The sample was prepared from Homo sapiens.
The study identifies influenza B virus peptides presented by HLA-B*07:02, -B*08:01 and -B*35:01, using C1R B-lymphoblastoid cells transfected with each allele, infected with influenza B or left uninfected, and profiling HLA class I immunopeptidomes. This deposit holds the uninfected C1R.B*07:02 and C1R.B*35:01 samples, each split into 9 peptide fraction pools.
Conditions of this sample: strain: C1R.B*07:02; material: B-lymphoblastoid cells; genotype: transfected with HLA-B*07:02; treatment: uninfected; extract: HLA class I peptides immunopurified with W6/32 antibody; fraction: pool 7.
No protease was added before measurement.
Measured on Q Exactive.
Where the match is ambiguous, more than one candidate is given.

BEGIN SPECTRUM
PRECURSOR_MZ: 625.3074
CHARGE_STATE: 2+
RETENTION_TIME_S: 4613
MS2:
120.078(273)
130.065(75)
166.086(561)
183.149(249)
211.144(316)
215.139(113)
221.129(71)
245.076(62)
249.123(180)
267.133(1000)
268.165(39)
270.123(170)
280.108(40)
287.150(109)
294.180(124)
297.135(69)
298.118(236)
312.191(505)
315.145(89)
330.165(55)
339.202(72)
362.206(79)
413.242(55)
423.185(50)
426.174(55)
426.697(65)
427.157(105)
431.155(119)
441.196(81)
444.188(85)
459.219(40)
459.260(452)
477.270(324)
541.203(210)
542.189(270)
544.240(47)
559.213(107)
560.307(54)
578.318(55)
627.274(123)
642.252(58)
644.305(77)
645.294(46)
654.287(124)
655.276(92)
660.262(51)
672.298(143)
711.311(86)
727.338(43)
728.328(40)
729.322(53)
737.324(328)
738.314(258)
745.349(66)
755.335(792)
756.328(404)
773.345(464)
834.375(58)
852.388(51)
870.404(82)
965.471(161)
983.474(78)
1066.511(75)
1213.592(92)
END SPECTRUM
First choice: QWEDLTPLTF (prob. 99%)
PTMs: none
Theoretical neutral mass: 1248.6027 Da
Error: -1.9 ppm
Bond coverage: 8 of 9
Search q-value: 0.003
Species: Homo sapiens
Peak annotations: y1 at 166.09, PL-CO internal at 183.15, PL internal at 211.14, LT internal at 215.14, ED internal at 245.08, y2-H2O at 249.12, y2 at 267.13, a2 at 287.15, LTP-H2O internal at 294.18, b2-H2O at 297.14, b2-NH3 at 298.12, LTP internal at 312.19, b2 at 315.15, DLT internal at 330.17, y3-H2O at 362.21, TPLT internal at 413.24, b3-H2O at 426.17, b3-NH3 at 427.16, WED internal at 431.16, b3 at 444.19, y4-H2O at 459.26, y4 at 477.27, b4-H2O at 541.20, b4-NH3 at 542.19, WEDL internal at 544.24, b4 at 559.21, y5-H2O at 560.31, y5 at 578.32, a5 at 644.31, b5-H2O at 654.29, b5-NH3 at 655.28, b5 at 672.30, a6 at 745.35, b6-H2O at 755.34, b6 at 773.35, b7-H2O at 852.39, b7 at 870.40, b8-H2O at 965.47, b8 at 983.47, b9-H2O at 1066.51